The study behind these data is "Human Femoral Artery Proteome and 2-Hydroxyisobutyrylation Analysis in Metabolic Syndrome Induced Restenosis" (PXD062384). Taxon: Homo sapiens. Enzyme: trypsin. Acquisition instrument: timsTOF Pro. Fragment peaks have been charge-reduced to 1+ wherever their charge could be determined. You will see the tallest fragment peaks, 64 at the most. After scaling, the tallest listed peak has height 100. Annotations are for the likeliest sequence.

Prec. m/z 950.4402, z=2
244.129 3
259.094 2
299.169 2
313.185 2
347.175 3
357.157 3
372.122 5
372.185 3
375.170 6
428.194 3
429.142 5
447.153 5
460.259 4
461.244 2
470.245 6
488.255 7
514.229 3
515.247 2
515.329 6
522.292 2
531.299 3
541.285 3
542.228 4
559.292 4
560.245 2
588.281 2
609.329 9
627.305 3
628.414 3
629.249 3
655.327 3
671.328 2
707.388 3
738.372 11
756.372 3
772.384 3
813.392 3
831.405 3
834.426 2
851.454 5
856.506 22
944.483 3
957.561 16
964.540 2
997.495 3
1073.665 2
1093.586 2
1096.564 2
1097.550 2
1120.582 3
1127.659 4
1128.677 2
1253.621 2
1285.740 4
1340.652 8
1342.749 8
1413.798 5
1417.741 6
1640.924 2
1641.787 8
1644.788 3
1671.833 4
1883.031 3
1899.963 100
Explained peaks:
b2 259.094
b3-H2O 372.122
b4-H2O 429.142
b4 447.153
y4 522.292
b5-H2O 542.228
b5 560.245
y5 609.329
y10++ 627.305
y6 738.372
y7-NH3 834.426
y7 851.454
y8 964.540
y9 1093.586
y10 1253.621
y11 1340.652
y14 1641.787
Call: EEMGISC(+57.02)ELLESDFLK
Match confidence: very strong, 99%
Mods: carbamidomethylation on C7
Formula: C81H130N18O30S2
Explained intensity: 21%
Bond coverage: 10 of 15
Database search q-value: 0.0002
Residues whose order the peaks leave open: M3-G4, D13-K16